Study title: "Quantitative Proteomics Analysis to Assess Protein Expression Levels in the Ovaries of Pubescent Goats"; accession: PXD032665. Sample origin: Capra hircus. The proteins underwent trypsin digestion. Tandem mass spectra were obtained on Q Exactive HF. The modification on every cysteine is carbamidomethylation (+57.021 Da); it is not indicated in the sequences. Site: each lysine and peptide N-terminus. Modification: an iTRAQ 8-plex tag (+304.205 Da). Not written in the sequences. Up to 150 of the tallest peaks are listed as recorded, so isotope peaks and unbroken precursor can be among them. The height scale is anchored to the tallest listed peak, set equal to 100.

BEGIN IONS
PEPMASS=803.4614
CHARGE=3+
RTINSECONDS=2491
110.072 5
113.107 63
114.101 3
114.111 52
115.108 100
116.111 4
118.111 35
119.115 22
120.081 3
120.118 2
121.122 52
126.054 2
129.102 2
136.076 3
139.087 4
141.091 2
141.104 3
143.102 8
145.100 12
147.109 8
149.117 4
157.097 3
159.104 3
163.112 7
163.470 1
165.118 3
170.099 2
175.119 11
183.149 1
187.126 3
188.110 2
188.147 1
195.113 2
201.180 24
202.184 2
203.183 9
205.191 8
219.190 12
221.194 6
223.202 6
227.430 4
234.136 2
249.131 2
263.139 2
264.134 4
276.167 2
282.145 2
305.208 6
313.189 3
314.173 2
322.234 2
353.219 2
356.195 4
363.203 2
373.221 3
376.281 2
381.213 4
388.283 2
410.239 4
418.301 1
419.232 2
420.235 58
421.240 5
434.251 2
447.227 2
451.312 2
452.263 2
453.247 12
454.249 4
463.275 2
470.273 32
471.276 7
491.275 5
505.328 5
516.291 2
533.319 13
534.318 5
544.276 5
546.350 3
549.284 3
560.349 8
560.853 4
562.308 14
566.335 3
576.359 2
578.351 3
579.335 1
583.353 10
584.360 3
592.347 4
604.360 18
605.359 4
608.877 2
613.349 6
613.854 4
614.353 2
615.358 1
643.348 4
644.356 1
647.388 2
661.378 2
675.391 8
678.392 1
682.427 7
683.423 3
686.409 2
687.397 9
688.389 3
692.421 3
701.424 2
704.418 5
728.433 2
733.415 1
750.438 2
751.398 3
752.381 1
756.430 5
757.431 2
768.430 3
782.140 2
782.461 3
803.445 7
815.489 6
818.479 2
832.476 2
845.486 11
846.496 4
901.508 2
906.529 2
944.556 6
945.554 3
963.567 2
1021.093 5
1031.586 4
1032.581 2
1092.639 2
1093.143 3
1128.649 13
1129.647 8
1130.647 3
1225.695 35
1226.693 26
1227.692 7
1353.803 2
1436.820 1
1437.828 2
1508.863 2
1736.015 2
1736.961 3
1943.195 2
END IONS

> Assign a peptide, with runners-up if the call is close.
{"DIAM(+15.99)KPPSVYVLPPTR": "99%"}

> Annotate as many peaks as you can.
113.107: reporter ion | 114.111: reporter ion | 115.108: reporter ion | 116.111: reporter ion | 118.111: reporter ion | 119.115: reporter ion | 120.118: reporter ion | 121.122: reporter ion | 136.076: imm. Y | 175.119: y1 | 195.113: int PP | 263.139: int VY | 264.134: int PPS-H2O | 276.167: y2 | 282.145: int PPS | 356.195: y3-NH3 | 373.221: y3 | 381.213: int PPSV | 420.235: b1 | 421.240: b1 M+1 | 447.227: int PSVY | 452.263: y4-H2O | 453.247: y4-NH3 | 454.249: y4-NH3 M+1 | 470.273: y4 | 471.276: y4 M+1 | 505.328: a2 | 516.291: y9^2 | 533.319: b2 | 534.318: b2 M+1 | 544.276: int PPSVY | 566.335: y5-NH3 | 576.359: a3 | 583.353: y5 | 584.360: y5 M+1 | 592.347: b5^2 | 604.360: b3 | 605.359: b3 M+1 | 613.349: y11^2 | 613.854: y11^2 M+1 | 614.353: y11^2 M+2 | 643.348: int PPSVYV | 644.356: int PPSVYV M+1 | 682.427: y6 | 687.397: b4-CH4SO | 751.398: b4 | 782.461: b9^2 | 845.486: y7 | 846.496: y7 M+1 | 944.556: y8 | 945.554: y8 M+1 | 1031.586: y9 | 1032.581: y9 M+1 | 1128.649: y10 | 1129.647: y10 M+1 | 1130.647: y10 M+2 | 1225.695: y11 | 1226.693: y11 M+1 | 1227.692: y11 M+2

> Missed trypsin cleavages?
No site was missed.

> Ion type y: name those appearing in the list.
y1, y2, y3, y4, y5, y6, y7, y8, y9, y10 and y11.

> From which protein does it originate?
Ig-like domain-containing protein (A0A8C2P7A6), residues 352 to 367 (not unique: other genes encoding it, 2).

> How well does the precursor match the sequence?
The error is -5.6 ppm relative to the theoretical m/z of 803.4659.